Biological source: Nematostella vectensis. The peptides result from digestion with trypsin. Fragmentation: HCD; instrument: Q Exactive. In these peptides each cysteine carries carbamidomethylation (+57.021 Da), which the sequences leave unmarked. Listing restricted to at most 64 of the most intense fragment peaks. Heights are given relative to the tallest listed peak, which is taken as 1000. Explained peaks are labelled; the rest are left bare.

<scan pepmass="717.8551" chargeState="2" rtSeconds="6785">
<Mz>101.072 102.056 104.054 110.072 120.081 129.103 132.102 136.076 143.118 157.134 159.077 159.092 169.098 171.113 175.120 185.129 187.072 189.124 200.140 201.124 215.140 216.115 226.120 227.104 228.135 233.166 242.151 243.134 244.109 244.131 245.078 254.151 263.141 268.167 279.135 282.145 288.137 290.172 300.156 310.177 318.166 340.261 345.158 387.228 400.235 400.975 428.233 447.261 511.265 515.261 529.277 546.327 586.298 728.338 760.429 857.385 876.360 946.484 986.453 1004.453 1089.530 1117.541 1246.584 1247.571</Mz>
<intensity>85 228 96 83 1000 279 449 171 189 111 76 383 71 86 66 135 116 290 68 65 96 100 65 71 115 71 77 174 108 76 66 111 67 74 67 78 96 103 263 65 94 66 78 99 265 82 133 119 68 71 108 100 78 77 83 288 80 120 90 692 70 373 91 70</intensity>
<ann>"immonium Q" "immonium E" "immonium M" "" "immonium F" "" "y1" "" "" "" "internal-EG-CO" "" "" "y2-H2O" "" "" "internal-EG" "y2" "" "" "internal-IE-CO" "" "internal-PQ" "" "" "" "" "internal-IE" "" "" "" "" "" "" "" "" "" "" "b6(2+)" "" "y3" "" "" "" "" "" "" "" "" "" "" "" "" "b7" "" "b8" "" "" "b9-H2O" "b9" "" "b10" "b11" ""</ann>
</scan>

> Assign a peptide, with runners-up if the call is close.
KPQGGMEEFIEGL (prob. 99%)

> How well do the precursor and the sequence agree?
Error in ppm: +6.7 (calculated m/z 717.8503).

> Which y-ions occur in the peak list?
y1, y2 and y3.

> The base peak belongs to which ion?
Ion: immonium F. m/z: 120.081. Corresponds to the immonium ion of phenylalanine.

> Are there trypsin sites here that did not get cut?
Zero missed sites.